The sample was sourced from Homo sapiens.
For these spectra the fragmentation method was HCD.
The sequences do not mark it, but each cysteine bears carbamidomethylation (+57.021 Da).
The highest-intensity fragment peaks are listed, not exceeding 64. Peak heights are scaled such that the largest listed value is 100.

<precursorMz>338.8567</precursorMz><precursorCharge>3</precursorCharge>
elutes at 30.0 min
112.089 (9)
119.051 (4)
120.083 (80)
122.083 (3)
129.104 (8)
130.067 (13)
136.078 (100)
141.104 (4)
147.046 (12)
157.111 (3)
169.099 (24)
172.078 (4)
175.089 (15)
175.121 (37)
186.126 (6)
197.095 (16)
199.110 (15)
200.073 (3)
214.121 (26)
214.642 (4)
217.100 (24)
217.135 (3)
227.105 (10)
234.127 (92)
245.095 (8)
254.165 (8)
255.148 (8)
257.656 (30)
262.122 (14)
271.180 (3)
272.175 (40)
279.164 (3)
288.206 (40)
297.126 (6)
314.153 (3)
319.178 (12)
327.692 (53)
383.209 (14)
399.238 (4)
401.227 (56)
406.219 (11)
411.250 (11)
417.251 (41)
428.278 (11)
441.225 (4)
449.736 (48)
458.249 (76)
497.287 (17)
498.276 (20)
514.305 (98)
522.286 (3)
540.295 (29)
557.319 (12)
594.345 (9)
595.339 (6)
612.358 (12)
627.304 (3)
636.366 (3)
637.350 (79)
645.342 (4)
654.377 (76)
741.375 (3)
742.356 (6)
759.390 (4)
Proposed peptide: VNFPERPR - secure
Calculated monoisotopic mass: 1013.5407 Da | Explained intensity: 61% | Protein: Proto-oncogene c-Rel (REL, Q04864) | Protein positions: 340-347 | Protein's organism: Homo sapiens | Observed mass: 1013.548 Da | Order taken from the database: none
Assignments: 112.089 [imm(R-NH3)]; 120.083 [imm(F)]; 157.111 [y1-H2O]; 175.121 [y1]; 186.126 [a2]; 197.095 [b2-NH3]; 199.110 [internal-PE-CO]; 214.121 [b2]; 214.642 [y3^2]; 227.105 [internal-PE]; 234.127 [internal-NF-CO]; 254.165 [y2-H2O]; 255.148 [y2-NH3]; 262.122 [internal-NF]; 272.175 [y2]; 279.164 [y4^2]; 319.178 [y5-NH3^2]; 327.692 [y5^2]; 383.209 [internal-PER]; 401.227 [y6^2]; 411.250 [y3-NH3]; 428.278 [y3]; 449.736 [y7-NH3^2]; 458.249 [y7^2]; 540.295 [y4-NH3]; 557.319 [y4]; 636.366 [y5-H2O]; 637.350 [y5-NH3]; 654.377 [y5]